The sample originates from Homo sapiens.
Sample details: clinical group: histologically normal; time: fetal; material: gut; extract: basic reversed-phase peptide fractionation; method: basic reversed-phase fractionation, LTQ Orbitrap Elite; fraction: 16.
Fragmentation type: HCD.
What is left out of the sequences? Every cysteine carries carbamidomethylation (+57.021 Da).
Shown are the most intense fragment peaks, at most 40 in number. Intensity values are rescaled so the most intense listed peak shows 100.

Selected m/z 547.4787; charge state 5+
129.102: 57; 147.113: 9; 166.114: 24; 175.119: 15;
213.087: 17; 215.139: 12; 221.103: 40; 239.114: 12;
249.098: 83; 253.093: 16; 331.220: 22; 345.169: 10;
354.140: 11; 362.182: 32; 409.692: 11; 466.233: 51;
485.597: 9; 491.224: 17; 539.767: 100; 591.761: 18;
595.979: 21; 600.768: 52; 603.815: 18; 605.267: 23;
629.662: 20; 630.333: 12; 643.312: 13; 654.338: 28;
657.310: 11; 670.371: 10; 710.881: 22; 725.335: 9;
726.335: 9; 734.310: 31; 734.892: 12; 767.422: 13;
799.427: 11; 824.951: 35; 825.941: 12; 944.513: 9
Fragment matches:
175.119: y1
331.220: y2
166.114: y2^2+
345.169: y5^2+
409.692: y6^2+
466.233: y7^2+
539.767: y8^2+
603.815: y9^2+
654.338: y10^2+
710.881: y11^2+
767.422: y12^2+
595.979: y14^3+
629.662: y15^3+
249.098: b2
362.182: b3
491.224: b4
605.267: b5
734.310: b6
600.768: b10^2+
657.310: b11^2+
591.761: b10-18^2+
221.103: a2
215.139: int. LT
239.114: int. TH
253.093: int. HD
354.140: int. THD
Candidate peptides:
  (pyro)-QHLENELTHDIITKFLENEDRR (0.99)
Molecular formula: C118H185N35O40
Precursor mass error: +1.9 ppm
Matched intensity: 76%
Bonds covered: 17 of 21
Protein: Alpha-1-antitrypsin (SERPINA1, P01009)
Residues: 285-306
Protein's organism: Homo sapiens
Neutral mass: 2732.357 Da